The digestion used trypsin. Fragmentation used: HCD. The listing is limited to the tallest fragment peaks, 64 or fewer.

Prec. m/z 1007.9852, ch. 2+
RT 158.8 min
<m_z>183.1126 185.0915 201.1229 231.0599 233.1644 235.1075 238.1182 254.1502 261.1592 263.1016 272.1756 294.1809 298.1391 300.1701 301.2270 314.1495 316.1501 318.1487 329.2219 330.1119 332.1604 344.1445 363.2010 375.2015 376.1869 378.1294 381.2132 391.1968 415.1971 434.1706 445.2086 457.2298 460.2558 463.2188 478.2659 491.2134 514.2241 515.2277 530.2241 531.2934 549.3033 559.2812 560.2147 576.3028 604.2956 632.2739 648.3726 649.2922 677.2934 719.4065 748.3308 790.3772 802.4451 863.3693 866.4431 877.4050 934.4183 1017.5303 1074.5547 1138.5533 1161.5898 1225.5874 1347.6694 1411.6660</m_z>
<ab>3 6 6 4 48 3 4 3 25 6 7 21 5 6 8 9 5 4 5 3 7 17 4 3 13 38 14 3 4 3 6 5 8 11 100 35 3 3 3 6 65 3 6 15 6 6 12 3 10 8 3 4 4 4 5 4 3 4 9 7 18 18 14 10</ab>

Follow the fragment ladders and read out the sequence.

The precursor ion (m/z 1007.9852, charge 2+) has a neutral mass of 2013.956 Da.

y series (read from the C-terminus; start 19.018, water plus a proton):
y2 294.1809: +275.1631 = maybe F + K; order not shown
y3 381.2132: +87.0323 = S
y4 478.2659: +97.0527 = P
y5 549.3033: +71.0374 = A
y6 648.3726: +99.0693 = V
y7 719.4065: +71.0339 = A
y8 866.4431: +147.0366 = M(+15.99)
y 1138.5533: +272.1102 = a gap, left open
y 1225.5874: +87.0341 = S
y 1411.6660: +186.0786 = W
From the last y ion to the whole peptide (MH+): 603.30 = a gap, left open

Stepping through the b ions from the N-terminus, beginning from a proton (1.007):
b2 261.1592: +260.1519 = maybe F + L/I; order not shown
b3 376.1869: +115.0277 = D
b4 491.2134: +115.0265 = D
b5 604.2956: +113.0822 = L/I
b6 790.3772: +186.0816 = W
b7 877.4050: +87.0278 = S

That gives [260.1519]DDLWS[272.1102]M(ox)AVAPS[275.1631]; these steps do not settle the rest. Each L may be isoleucine.

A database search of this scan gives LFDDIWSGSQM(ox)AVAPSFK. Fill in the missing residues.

260.1519 = LF (calculated 260.152)
272.1102 = GSQ (calculated 272.112)
275.1631 = FK (calculated 275.163)
Total: 2013.951 Da calculated, 2013.956 Da from the precursor.

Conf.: firm, 99%
Ion assignments:
y4 478.2659
y5 549.3033
a2 233.1644
int(FDD) 378.1294
b4 491.2134
b2 261.1592
y2 294.1809
y12 1225.5874
y12-64 1161.5898
int(DDI) 344.1445
a5 576.3028
y3 381.2132
y13-64 1347.6694
b3 376.1869
y6 648.3726
a4 463.2188
y13 1411.6660
y11-64 1074.5547
int(PSF-18) 314.1495
y4-18 460.2558
y7 719.4065
int(PSF) 332.1604
int(IW-28) 272.1756
y11 1138.5533
y5-18 531.2934
int(IW) 300.1701
b5 604.2956
int(PS) 185.0915
int(FD) 263.1016
y8 866.4431
int(DIW) 415.1971
int(M(ox)AV) 318.1487
int(DD) 231.0599
y8-64 802.4451
y3-18 363.2010
b6 790.3772
y10-64 1017.5303
b7 877.4050
int(SF) 235.1075
int(SQM(ox)A) 434.1706
int(DDIW) 530.2241